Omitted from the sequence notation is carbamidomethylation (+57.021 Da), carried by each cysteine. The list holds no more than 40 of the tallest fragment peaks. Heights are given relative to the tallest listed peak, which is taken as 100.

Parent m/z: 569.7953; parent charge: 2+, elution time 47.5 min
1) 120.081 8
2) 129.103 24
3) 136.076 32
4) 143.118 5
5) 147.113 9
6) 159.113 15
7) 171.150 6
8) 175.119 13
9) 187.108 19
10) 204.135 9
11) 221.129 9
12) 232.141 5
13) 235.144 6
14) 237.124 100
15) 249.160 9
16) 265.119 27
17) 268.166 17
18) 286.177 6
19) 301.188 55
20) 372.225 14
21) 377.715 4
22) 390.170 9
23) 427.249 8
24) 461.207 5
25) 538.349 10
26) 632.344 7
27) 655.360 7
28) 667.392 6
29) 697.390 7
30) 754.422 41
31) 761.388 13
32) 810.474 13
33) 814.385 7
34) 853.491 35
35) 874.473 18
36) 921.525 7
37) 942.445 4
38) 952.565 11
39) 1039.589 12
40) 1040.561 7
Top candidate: TYLEM(ox)IAPGK
Match confidence: confident
Could also be: none
Molecular formula: C51H83N11O16S | Theoretical neutral mass: 1137.5740 Da | Share of listed intensity explained: 58% | Bonds covered: 7 of 9 | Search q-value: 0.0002 | From protein: ABC-type dipeptide transport system, periplasmic component (Ferpe_2007, H9UEW1) | Residues: 462-471 | Protein's organism: Fervidobacterium pennivorans
Peak assignments: y1 = 147.113, y2 = 204.135, y3 = 301.188, y4 = 372.225, y6 = 632.344, y7 = 761.388, y8 = 874.473, b2 = 265.119, y1-H2O = 129.103, y2-NH3 = 187.108, y7-CH4SO = 697.390, y8-CH4SO = 810.474, a2 = 237.124, internal-LEM(ox) = 390.170, internal-EM(ox)IA = 461.207, Imm-Y = 136.076

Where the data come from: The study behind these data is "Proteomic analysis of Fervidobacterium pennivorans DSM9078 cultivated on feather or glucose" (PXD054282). This one is from Fervidobacterium pennivorans DSM 9078. Proteolysis was carried out with trypsin. Source instrument: Orbitrap Exploris 480.